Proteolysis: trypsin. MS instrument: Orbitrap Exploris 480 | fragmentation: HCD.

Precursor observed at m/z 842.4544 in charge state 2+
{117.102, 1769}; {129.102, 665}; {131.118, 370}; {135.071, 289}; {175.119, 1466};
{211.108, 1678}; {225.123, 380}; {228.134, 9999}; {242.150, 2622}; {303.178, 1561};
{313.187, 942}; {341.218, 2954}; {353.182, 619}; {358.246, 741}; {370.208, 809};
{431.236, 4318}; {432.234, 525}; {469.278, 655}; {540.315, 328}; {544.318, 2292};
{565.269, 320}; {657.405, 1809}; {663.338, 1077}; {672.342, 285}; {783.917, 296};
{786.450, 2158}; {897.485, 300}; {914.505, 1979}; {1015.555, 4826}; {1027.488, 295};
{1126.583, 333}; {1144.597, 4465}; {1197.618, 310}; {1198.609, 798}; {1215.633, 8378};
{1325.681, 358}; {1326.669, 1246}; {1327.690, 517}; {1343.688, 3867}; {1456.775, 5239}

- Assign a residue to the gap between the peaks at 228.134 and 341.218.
  Taking the difference yields 113.084, in agreement with leucine or isoleucine (L/I), residue mass 113.084.

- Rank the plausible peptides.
  * VQLQAETQELIQQR - 0.99

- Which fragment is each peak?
  * 175.119 = y1
* 211.108 = b2-NH3
* 228.134 = b2
* 242.150 = int. QL
* 303.178 = y2
* 313.187 = int. LQA
* 341.218 = b3
* 370.208 = int. QLQ
* 431.236 = y3
* 469.278 = b4
* 540.315 = b5
* 544.318 = y4
* 657.405 = y5
* 663.338 = y11-H2O++
* 783.917 = y13-H2O++
* 786.450 = y6
* 897.485 = y7-NH3
* 914.505 = y7
* 1015.555 = y8
* 1126.583 = y9-H2O
* 1144.597 = y9
* 1197.618 = y10-H2O
* 1198.609 = y10-NH3
* 1215.633 = y10
* 1325.681 = y11-H2O
* 1326.669 = y11-NH3
* 1343.688 = y11
* 1456.775 = y12

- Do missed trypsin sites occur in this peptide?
  None present.

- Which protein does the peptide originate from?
  Septum formation initiator (Pden_3893, A1B8W5), residues 38 to 51.

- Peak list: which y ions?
  y1, y2, y3, y4, y5, y6, y7, y8, y9, y10, y11 and y12.